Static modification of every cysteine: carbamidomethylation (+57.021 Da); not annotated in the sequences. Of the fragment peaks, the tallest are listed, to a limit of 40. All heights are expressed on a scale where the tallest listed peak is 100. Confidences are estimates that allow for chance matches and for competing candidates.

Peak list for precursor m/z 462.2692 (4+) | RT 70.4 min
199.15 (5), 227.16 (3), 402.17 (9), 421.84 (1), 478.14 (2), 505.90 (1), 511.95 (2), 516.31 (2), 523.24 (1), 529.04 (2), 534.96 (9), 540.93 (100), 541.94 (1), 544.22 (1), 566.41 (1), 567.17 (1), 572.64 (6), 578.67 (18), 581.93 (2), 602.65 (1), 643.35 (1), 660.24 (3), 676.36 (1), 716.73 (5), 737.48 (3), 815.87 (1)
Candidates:
* LLSTLDAKKSLTDKALE: 0.99
PTMs: none
Elemental formula: C81H144N20O28
Calculated mass: 1845.0459 Da
Precursor error: +1.0 ppm
Matched intensity: 84%
Bonds covered: 6 of 16
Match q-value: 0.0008
Measured neutral mass: 1845.048 Da
Order taken from the database: A7-E17
Assigned peaks:
199.15 5 a2
227.16 3 b2
402.17 9 y11+++
421.84 1 ?
478.14 2 ?
505.90 1 ?
511.95 2 y14+++
516.31 2 ?
523.24 1 ?
529.04 2 ?
534.96 9 y15-H2O+++ or y15-NH3+++
540.93 100 y15+++
541.94 1 ?
544.22 1 ?
566.41 1 ?
567.17 1 ?
572.64 6 ?
578.67 18 y16+++
581.93 2 ?
602.65 1 ?
643.35 1 ?
660.24 3 y12++
676.36 1 ?
716.73 5 y13++
737.48 3 ?
815.87 1 ?

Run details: Organism of origin: Schizosaccharomyces pombe OY26. Conditions of this sample: strain: oy26; material: whole cell lysate; extract: in-gel digest with GluC. The proteins had been digested by Glu-C. Mass spectrometer LTQ Orbitrap Elite, fragmentation CID. Fragment masses are of low resolution, good to about 0.5 m/z.